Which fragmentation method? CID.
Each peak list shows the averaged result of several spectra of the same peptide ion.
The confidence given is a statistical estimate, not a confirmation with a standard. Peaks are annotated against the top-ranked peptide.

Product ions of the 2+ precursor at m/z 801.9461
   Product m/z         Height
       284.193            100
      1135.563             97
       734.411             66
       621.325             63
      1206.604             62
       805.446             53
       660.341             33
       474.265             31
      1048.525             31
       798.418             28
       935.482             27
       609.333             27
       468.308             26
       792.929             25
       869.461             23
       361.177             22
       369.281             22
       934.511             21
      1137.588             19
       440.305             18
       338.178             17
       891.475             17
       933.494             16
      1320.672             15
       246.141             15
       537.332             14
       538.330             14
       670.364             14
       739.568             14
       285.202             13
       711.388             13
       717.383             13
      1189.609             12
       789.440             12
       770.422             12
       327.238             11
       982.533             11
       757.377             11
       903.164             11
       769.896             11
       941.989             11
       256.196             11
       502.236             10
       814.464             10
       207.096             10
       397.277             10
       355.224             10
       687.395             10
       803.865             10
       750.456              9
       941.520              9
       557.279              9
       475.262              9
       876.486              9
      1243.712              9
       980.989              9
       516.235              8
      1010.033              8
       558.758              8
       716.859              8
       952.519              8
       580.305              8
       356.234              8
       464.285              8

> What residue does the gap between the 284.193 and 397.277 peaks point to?
For a gap of 113.084, the match is leucine or isoleucine (L/I), with residue mass 113.084.

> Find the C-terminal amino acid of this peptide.
R, arginine.

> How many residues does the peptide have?
Length: 15 residues.

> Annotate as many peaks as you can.
y3 +DAR (361.18), y4 +L (474.27), y5 +F (621.33), y6 +L (734.41), y7 +A (805.45), y8 +Q (933.49), y9 +D (1048.53), y10 +S (1135.56), y11 +A (1206.60), y12++ +L (660.34), b3 +LGL (284.19), b4 +L (397.28), b5 +A (468.31), b7 +SD (670.36), b8 +Q (798.42), b9 +A (869.46), b10 +L (982.53), y6-NH3 (717.38), b6-H2O (537.33), a3 (256.20), a4 (369.28), a8 (770.42), precursor-H2O++ (792.93), int. GLLA (355.22), y4 M+1 (475.26)

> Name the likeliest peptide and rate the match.
1. LGLLASDQALFLDAR - 99%

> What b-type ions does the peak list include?
b3, b4, b5, b7, b8, b9 and b10.

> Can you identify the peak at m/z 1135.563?
The identity of the m/z 1135.563 peak is y10: the last 10 residues (SDQALFLDAR), charge 1+.